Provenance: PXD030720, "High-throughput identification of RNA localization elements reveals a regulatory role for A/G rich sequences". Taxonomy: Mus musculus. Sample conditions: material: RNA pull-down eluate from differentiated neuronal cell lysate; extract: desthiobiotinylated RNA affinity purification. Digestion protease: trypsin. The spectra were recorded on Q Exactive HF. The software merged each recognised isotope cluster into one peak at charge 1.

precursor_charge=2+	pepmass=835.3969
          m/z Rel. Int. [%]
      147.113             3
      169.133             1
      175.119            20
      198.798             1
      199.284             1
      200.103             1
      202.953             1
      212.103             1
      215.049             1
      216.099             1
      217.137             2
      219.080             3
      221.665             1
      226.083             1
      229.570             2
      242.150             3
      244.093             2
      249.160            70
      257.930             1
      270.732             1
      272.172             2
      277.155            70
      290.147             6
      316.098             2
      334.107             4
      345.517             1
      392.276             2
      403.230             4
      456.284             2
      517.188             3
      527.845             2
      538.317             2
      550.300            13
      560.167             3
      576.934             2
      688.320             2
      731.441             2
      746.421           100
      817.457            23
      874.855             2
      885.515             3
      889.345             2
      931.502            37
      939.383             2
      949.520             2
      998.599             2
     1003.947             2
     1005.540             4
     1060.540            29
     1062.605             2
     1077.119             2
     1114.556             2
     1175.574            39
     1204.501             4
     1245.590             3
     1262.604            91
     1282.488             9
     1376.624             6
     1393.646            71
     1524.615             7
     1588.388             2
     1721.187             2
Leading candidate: YLMSDENAPVFLDR, probability 99%
Chemical formula: C74H112N18O24S | Theoretical neutral mass: 1668.7818 Da | Mass error: -1.5 ppm | Explained intensity: 86% | Bonds covered: 11 of 13 | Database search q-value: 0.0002 | Protein: 1-phosphatidylinositol 4,5-bisphosphate phosphodiesterase (Plcb4, Q91UZ1) | Taxon: Mus musculus | Precursor neutral mass: 1668.779 Da | Order taken from the database: Y1-L2, P9-V10
Explained peaks:
175.119 y1
290.147 y2
403.230 y3
550.300 y4
746.421 y6
817.457 y7
931.502 y8
1060.540 y9
1175.574 y10
1262.604 y11
1393.646 y12
277.155 b2
1376.624 y12-NH3
688.320 y12-H2O++
249.160 a2
216.099 int EN-CO
219.080 int MS
226.083 int EN-H2O
244.093 int EN
316.098 int MSD-H2O
334.107 int MSD